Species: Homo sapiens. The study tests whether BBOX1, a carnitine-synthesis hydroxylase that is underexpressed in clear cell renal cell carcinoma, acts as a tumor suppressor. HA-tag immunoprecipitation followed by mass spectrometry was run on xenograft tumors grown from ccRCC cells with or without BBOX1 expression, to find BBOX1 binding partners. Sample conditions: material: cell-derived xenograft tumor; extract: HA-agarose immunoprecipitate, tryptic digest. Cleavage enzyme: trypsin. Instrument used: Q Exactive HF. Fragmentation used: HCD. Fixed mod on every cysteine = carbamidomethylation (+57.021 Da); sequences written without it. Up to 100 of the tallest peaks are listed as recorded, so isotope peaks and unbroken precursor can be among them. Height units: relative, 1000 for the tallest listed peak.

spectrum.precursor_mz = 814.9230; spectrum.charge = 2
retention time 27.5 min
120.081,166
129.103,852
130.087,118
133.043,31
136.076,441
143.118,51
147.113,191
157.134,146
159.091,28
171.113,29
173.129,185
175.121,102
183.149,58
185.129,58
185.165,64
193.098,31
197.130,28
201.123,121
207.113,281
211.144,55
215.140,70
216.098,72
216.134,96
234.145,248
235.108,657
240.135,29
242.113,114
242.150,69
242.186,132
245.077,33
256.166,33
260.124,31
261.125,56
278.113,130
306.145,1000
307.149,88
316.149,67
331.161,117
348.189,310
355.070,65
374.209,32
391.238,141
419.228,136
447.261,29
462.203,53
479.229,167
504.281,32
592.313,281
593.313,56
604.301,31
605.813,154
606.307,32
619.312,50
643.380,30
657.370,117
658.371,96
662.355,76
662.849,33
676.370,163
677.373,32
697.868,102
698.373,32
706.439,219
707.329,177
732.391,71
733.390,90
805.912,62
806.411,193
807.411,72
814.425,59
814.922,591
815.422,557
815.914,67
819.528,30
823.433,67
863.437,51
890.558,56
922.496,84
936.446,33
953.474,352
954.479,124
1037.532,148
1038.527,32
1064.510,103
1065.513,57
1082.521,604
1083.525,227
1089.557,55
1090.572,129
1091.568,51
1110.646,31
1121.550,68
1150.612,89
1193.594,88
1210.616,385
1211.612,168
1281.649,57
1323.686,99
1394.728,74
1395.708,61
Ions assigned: immonium F = 120.081, y1-H2O = 129.103, y1-NH3 = 130.087, immonium Y = 136.076, y1 = 147.113, internal AL-CO = 157.134, internal AL = 185.129, a2 = 207.113, y2-H2O = 216.134, y2 = 234.145, b2 = 235.108, internal LK = 242.186, internal AAL = 256.166, b3 = 306.145, b3 iso1 = 307.149, y3-NH3 = 331.161, y3 = 348.189, b4 = 419.228, y4-NH3 = 462.203, y4 = 479.229, internal KEFV = 504.281, y5 = 592.313, y5 iso1 = 593.313, y10++ = 605.813, y11++ = 662.355, b6 = 676.370, b6 iso1 = 677.373, y12++ = 697.868, y12++ iso1 = 698.373, y6 = 707.329, y13++ = 733.390, p-H2O++ = 805.912, y7 = 806.411, y7 iso1 = 807.411, p++ = 814.922, p++ iso1 = 815.422, b7 = 823.433, b8 = 922.496, y8-NH3 = 936.446, y8 = 953.474, y8 iso1 = 954.479, b9 = 1037.532, b9 iso1 = 1038.527, y9-H2O = 1064.510, y9-H2O iso1 = 1065.513, y9 = 1082.521, y9 iso1 = 1083.525, b10 = 1150.612, y10-NH3 = 1193.594, y10 = 1210.616, y10 iso1 = 1211.612, b11 = 1281.649, y11 = 1323.686, y12 = 1394.728, b12 = 1395.708
Putative peptide: YAALKEFVDLMNSK
Confidence: 0.99
PTMs: none
Molecular formula: C74H117N17O22S
Precursor error: +2.1 ppm
Share of listed intensity explained: 78%
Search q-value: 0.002
From protein: Gamma-butyrobetaine dioxygenase (BBOX1, O75936)
Protein's organism: Homo sapiens
Termini: one end was not made by the enzyme
Stretches of unproven order: none